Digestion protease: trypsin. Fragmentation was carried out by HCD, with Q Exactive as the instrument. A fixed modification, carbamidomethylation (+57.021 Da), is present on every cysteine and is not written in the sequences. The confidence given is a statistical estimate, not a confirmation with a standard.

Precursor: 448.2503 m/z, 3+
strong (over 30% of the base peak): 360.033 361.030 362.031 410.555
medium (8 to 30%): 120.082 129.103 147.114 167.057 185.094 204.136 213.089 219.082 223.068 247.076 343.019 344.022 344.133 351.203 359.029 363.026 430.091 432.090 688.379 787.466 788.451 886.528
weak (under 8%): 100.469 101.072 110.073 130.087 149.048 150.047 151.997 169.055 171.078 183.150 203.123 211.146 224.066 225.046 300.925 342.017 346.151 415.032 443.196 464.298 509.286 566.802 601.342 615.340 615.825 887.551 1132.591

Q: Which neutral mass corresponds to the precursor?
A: Neutral mass = 3 × (m/z − 1.00728) = 1341.729 Da.

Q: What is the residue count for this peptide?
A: It has 12 residues.

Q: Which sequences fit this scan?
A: LPDMVVSHLFGK (prob. 99%)

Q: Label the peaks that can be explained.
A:
| m/z | ion |
|---|---|
| 110.073 | imm H |
| 120.082 | imm F |
| 129.103 | y(1)-H2O |
| 130.087 | y(1)-NH3 |
| 147.114 | y(1) |
| 183.150 | a(2) |
| 204.136 | y(2) |
| 211.146 | b(2) |
| 351.203 | y(3) |
| 410.555 | y(11)^3+ |
| 464.298 | y(4) |
| 509.286 | y(9)^2+ |
| 566.802 | y(10)^2+ |
| 601.342 | y(5) |
| 688.379 | y(6) |
| 787.466 | y(7) |
| 886.528 | y(8) |
| 1132.591 | y(10) |